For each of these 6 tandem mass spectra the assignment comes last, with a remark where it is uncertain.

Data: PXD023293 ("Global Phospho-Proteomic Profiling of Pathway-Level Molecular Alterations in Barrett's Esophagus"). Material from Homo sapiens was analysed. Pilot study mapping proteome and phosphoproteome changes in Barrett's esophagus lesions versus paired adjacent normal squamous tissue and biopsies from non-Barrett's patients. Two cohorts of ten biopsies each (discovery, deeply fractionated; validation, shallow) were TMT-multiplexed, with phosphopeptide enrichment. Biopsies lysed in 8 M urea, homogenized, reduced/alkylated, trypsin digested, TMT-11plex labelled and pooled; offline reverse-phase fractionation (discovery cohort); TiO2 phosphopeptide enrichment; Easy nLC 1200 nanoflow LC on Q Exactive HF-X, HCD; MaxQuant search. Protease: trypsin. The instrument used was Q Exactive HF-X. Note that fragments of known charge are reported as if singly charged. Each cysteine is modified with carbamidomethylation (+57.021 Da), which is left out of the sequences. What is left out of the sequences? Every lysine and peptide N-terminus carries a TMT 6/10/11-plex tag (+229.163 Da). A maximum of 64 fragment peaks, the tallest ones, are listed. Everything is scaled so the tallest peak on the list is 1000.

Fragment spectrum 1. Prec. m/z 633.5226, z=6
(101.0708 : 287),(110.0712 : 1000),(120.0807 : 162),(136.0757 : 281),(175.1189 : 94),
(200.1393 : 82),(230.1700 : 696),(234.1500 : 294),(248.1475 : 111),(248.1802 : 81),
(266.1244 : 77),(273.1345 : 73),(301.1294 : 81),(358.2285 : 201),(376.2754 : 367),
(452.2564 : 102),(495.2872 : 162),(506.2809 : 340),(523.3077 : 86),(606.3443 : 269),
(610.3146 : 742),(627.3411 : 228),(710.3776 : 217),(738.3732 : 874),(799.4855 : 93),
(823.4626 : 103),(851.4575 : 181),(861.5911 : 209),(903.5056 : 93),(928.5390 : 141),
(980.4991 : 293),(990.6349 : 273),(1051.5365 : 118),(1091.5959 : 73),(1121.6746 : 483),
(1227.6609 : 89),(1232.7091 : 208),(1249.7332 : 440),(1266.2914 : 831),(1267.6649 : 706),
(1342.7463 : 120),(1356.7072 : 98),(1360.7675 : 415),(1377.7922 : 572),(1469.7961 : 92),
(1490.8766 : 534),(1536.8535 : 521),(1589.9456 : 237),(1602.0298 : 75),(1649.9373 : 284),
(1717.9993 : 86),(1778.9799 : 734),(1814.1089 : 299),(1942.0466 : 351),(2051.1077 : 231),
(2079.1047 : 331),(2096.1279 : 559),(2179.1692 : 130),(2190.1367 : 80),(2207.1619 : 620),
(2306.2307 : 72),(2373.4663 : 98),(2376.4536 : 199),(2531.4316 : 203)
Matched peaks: y1+ +K = 376.28 | y3+ +QK = 861.59 | y4+ +E = 990.63 | y5+ +M = 1121.67 | y6+ +Q = 1249.73 | y7+ +Q = 1377.79 | y8+ +I = 1490.88 | y9+ +V = 1589.95 | y10+ +Q = 1718.00 | b1+ +Q = 358.23 | b2+ +H = 495.29 | b2++ = 248.15 | b3+ +D = 610.31 | b4+ +Q = 738.37 | b5+ +L = 851.46 | b6+ +E = 980.50 | b7+ +A = 1051.54 | b9+ +QK = 1536.85 | b10+ +L = 1649.94 | b11+ +E = 1778.98 | b12+ +Y = 1942.05 | b13+ +H = 2079.10 | b14+ +Q = 2207.16 | b15+ +V = 2306.23 | y6-NH3+ = 1232.71 | y7-NH3+ = 1360.77 | b14-NH3+ = 2190.14 | a4+ = 710.38 | a5+ = 823.46 | a13+ = 2051.11 | a14+ = 2179.17 | int HQ = 266.12 | int YH-CO = 273.13 | int YH = 301.13 | Imm-Q = 101.07 | Imm-H = 110.07 | Imm-Y = 136.08 | intact tag = 230.17
Peptide call: QHDQLEAQKLEYHQVIQQMEQKK, probability 0.99

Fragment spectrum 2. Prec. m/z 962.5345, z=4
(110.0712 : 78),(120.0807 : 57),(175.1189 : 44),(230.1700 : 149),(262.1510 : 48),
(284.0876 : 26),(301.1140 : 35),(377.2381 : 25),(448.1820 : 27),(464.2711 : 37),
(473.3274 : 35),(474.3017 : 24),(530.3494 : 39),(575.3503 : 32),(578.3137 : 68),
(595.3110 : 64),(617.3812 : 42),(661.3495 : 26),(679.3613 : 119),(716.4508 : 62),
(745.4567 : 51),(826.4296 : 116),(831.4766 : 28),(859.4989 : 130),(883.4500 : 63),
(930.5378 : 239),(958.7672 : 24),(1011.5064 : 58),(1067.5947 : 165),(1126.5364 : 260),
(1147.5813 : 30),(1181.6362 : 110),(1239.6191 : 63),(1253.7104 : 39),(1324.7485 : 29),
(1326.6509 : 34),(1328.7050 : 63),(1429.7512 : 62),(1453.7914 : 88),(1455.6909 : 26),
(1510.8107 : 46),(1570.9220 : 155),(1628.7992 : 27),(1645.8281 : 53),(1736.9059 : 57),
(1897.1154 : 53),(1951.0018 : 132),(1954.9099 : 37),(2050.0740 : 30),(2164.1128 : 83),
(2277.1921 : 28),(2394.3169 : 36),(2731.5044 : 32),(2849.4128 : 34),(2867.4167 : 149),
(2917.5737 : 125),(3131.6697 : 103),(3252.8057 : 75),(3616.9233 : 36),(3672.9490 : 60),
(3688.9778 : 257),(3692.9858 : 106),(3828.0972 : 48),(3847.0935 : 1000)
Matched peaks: y2+ +PK = 473.33 | y3+ +G = 530.35 | y4+ +S = 617.38 | y5+ +V = 716.45 | y6+ +D = 831.48 | y7+ +V = 930.54 | y11+ = 1570.92 | y14+ +VNL = 1897.12 | y19+ = 2394.32 | y25+ = 3252.81 | b1+ +F = 377.24 | b2+ +S = 464.27 | b3+ +M = 595.31 | b7+ = 1253.71 | b8+ +A = 1324.75 | b9+ +E = 1453.79 | b10+ +G = 1510.81 | b12+ +PE = 1736.91 | b14+ +VD = 1951.00 | b15+ +V = 2050.07 | b16+ +N = 2164.11 | b17+ +L = 2277.19 | b19+ +PK = 2731.50 | b21+ +AD = 2917.57 | b23+ +VD = 3131.67 | parent+ = 3847.09 | Imm-F = 120.08 | intact tag = 230.17
Peptide call: FSMPGFKAEGPEVDVNLPKADVDVSGPK, probability 0.99

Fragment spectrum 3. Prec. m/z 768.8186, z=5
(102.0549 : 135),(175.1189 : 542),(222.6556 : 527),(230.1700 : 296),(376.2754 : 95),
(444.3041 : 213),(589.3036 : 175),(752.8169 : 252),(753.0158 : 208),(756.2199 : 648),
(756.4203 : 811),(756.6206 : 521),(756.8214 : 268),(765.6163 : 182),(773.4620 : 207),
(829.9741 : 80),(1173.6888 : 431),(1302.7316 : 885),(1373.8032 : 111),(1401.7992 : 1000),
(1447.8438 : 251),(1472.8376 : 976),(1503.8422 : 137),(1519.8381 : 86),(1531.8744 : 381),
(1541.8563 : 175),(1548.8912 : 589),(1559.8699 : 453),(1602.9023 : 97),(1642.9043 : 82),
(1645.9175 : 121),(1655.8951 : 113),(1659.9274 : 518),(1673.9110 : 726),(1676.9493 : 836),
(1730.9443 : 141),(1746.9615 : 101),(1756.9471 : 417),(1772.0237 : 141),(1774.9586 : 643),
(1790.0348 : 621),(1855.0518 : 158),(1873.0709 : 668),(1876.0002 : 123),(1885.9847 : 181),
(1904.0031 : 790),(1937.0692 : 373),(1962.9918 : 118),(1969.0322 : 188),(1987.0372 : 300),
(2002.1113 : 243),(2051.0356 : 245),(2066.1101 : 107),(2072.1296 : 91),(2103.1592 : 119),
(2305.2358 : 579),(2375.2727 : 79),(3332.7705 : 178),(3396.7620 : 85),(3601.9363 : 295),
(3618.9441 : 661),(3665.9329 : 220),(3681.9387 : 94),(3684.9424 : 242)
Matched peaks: y1+ +R = 175.12 | y3+ +LR = 444.30 | y3++ = 222.66 | y6+ +ITD = 773.46 | y10+ = 1447.84 | y11+ +T = 1548.89 | y12+ +Q = 1676.95 | y13+ +I = 1790.03 | y14+ +M(+15.99) = 1937.07 | y15+ +E = 2066.11 | b3+ +TEE = 589.30 | b6+ +LNK = 1173.69 | b7+ +E = 1302.73 | b8+ +V = 1401.80 | b9+ +A = 1472.84 | b10+ +S = 1559.87 | b11+ +N = 1673.91 | b12+ +T = 1774.96 | b13+ +E = 1904.00 | b14+ +M(+15.99) = 2051.04 | b24+ = 3396.76 | b26+ +LR = 3665.93 | y11-NH3+ = 1531.87 | y12-NH3+ = 1659.93 | y12-H2O++ = 829.97 | y13-H2O+ = 1772.02 | y14-CH4SO+ = 1873.07 | y15-CH4SO+ = 2002.11 | y16-CH4SO+ = 2103.16 | y19-CH4SO+ = 2375.27 | b10-H2O+ = 1541.86 | b11-H2O+ = 1655.90 | b12-H2O+ = 1756.95 | b13-H2O+ = 1885.98 | b14-CH4SO+ = 1987.04 | b24-CH4SO+ = 3332.77 | b26-CH4SO+ = 3601.94 | a8+ = 1373.80 | a11+ = 1645.92 | a12+ = 1746.96 | a13+ = 1876.00 | Imm-E = 102.05 | intact tag = 230.17
Peptide call: TEELNKEVASNTEM(+15.99)IQTSKTEITDLRR, probability 0.99

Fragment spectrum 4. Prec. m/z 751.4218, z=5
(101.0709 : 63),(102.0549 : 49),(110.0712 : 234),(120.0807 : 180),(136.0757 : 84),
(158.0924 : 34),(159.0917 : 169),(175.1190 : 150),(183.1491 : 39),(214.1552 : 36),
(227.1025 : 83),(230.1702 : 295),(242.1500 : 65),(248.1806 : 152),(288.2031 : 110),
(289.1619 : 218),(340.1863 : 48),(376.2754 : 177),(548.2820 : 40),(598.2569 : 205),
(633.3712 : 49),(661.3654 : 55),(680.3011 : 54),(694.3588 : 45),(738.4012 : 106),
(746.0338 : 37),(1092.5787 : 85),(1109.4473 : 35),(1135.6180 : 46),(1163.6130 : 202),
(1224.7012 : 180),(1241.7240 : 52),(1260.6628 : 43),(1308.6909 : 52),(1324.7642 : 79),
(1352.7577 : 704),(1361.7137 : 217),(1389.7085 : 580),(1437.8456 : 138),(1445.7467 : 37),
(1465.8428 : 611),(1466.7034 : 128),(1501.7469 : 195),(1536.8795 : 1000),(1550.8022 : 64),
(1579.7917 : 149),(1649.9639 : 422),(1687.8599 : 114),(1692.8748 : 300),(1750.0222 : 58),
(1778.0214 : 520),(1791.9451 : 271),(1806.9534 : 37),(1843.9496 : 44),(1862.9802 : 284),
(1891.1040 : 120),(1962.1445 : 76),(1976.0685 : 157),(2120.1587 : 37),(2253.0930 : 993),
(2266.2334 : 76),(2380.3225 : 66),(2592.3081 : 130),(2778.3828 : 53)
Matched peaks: y1+ +R = 175.12 | y3+ +GG = 289.16 | y6+ +FED = 680.30 | y10+ = 1109.45 | y11+ +K = 1466.70 | y12+ +L = 1579.79 | y13+ +L = 1692.87 | y14+ +V = 1791.95 | y15+ +A = 1862.98 | y16+ +L = 1976.07 | b4+ = 738.40 | b6+ +KE = 1224.70 | b7+ +Q = 1352.76 | b8+ +L = 1465.84 | b9+ +A = 1536.88 | b10+ +L = 1649.96 | b11+ +Q = 1778.02 | b12+ +L = 1891.10 | b13+ +A = 1962.14 | y1-NH3+ = 158.09 | y19-H2O++ = 1135.62 | a7+ = 1324.76 | a8+ = 1437.85 | a11+ = 1750.02 | int QL-CO = 214.16 | int QL = 242.15 | Imm-Q = 101.07 | Imm-E = 102.05 | Imm-H = 110.07 | Imm-F = 120.08 | intact tag = 230.17
Peptide call: IHEEKEQLALQLAVLLKENDAFEDGGR, probability 0.99

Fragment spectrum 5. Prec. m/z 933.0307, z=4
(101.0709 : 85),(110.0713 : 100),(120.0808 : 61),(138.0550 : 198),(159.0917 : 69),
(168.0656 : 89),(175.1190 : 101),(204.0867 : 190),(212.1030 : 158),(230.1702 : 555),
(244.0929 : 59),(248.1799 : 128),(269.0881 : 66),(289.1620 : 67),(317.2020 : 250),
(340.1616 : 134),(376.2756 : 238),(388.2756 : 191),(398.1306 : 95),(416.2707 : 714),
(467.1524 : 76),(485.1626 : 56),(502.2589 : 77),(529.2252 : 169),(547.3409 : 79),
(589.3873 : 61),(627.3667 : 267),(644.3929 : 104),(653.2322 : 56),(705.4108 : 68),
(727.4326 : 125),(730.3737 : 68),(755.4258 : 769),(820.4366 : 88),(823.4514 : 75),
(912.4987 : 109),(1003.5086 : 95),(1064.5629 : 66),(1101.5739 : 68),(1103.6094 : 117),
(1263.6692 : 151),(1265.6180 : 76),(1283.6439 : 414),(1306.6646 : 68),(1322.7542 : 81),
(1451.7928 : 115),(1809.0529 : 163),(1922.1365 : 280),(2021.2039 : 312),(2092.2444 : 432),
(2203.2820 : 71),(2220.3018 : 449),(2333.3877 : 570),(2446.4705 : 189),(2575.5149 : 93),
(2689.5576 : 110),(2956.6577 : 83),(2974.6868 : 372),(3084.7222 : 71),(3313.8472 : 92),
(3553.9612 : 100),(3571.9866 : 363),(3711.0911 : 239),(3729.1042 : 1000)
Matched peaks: y1+ +K = 376.28 | y3+ +NV = 589.39 | y7+ = 1322.75 | y8+ +E = 1451.79 | y9+ +K = 1809.05 | y10+ +L = 1922.14 | y11+ +V = 2021.20 | y12+ +A = 2092.24 | y13+ +Q = 2220.30 | y14+ +L = 2333.39 | y15+ +I = 2446.47 | y16+ +E = 2575.51 | y17+ +N = 2689.56 | y20+ +PST = 2974.69 | y23+ +PNQ = 3313.85 | b1+ +S = 317.20 | b2+ +V = 416.27 | b4+ +PN = 627.37 | b5+ +Q = 755.43 | b10+ = 1283.64 | y13-NH3+ = 2203.28 | y20-H2O+ = 2956.66 | y21-H2O+ = 3084.72 | a2+ = 388.28 | a5+ = 727.43 | parent+ = 3729.10 | int PN = 212.10 | int NE = 244.09 | int PNQ = 340.16 | int PSTNE = 529.23 | Imm-Q = 101.07 | intact tag = 230.17
Peptide call: SVPNQPSTNEILQAVLKECSKENVK, probability 0.99

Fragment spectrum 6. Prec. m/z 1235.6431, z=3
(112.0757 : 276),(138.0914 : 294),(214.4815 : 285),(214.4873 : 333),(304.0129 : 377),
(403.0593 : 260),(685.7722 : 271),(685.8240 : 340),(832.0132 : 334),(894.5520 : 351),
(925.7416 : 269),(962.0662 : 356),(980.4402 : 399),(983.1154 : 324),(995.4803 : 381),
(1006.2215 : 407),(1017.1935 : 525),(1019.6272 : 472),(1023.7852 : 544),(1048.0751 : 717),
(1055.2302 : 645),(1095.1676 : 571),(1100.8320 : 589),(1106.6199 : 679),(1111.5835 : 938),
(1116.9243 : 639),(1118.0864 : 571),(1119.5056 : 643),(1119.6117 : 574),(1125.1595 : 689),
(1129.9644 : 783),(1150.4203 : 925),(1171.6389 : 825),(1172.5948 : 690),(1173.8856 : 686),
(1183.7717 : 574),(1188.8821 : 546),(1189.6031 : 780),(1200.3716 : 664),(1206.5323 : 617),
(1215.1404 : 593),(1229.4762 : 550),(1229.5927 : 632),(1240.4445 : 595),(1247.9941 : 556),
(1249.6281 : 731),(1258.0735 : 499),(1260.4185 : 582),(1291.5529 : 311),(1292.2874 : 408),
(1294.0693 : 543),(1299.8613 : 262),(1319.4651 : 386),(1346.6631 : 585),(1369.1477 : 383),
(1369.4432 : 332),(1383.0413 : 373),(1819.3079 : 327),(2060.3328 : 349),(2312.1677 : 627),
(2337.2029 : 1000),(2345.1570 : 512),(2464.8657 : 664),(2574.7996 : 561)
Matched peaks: nothing assigned
Peptide call: no reliable match